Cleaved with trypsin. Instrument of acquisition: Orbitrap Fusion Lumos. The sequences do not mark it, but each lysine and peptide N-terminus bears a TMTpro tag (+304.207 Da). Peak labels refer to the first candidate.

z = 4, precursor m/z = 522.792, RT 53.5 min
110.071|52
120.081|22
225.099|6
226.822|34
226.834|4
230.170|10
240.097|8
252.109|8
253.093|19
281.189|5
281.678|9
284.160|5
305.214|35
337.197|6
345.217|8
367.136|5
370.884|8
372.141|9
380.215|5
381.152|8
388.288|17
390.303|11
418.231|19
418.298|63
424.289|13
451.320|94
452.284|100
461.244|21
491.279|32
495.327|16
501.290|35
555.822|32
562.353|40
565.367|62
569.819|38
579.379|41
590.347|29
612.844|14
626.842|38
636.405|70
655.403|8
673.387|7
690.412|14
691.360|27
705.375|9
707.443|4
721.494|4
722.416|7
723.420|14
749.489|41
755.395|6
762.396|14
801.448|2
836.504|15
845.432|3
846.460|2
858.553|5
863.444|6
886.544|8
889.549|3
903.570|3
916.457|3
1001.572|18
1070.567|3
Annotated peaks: 451.320 is y(1) +K | 579.379 is y(2) +Q | 707.443 is y(3) +Q | 762.396 is y(10)(2+) | 418.298 is b(1) +L | 565.367 is b(2) +F | 636.405 is b(3) +A | 749.489 is b(4) +L | 886.544 is b(5) +H | 1001.572 is b(6) +D | 501.290 is b(6)(2+) | 569.819 is b(7)(2+) +H | 380.215 is b(7)(3+) | 626.842 is b(8)(2+) +N | 418.231 is b(8)(3+) | 691.360 is b(9)(2+) +E | 461.244 is b(9)(3+) | 755.395 is b(10)(2+) +Q | 562.353 is y(2)-NH3 | 281.678 is y(2)-NH3(2+) | 690.412 is y(3)-NH3 | 390.303 is a(1) | 721.494 is a(4) | 858.553 is a(5) | 225.099 is internal-HD-CO | 252.109 is internal-HN | 253.093 is internal-HD | 367.136 is internal-DHN | 381.152 is internal-HNE | 110.071 is immonium H | 120.081 is immonium F | 305.214 is cleaved tag
Putative peptide: LFALHDHNEQQK (confidence 99%)
Chemical formula: C81[13C]14H148N22[15N]4O26; Cleavages seen: 11 of 11; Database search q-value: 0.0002